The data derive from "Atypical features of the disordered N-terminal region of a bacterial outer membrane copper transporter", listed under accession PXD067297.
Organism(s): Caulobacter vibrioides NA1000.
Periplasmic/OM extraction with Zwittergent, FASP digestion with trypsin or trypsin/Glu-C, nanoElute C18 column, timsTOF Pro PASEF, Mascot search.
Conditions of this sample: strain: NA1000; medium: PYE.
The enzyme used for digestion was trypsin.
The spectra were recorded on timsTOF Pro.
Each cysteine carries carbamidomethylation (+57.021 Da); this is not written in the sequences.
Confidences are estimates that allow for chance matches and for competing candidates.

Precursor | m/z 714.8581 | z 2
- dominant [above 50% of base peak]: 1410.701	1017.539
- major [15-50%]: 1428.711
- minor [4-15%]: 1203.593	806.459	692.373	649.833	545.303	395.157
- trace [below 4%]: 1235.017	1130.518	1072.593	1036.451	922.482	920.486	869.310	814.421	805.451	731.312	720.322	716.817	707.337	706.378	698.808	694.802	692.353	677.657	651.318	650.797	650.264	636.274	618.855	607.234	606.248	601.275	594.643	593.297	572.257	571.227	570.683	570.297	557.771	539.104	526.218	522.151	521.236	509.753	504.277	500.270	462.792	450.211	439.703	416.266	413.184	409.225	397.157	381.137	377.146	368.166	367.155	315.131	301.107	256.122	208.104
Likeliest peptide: QPGEPDLFEGLAR (0.99)
Precursor error: -2.0 ppm | Share of listed intensity explained: 44% | Cleavages seen: 7 of 12 | Protein match: GT1-family glycosyltransferase (CCNA_03455, A0A0H3CEZ7) | Measured neutral mass: 1427.702 Da
Explained peaks: 1017.54 [y9+]; 1428.71 [parent+]; 692.37 [y6+]; 545.30 [y5+]; 395.16 [b4-NH3+]; 1203.59 [y11+]; 607.23 [b6-NH3+]; 920.49 [y8+]; 805.45 [y7+]; 416.27 [y4+]; 593.30 [y11-H2O++]; 720.32 [b7-NH3+]; 500.27 [y9-H2O++]; 606.25 [b6-H2O+]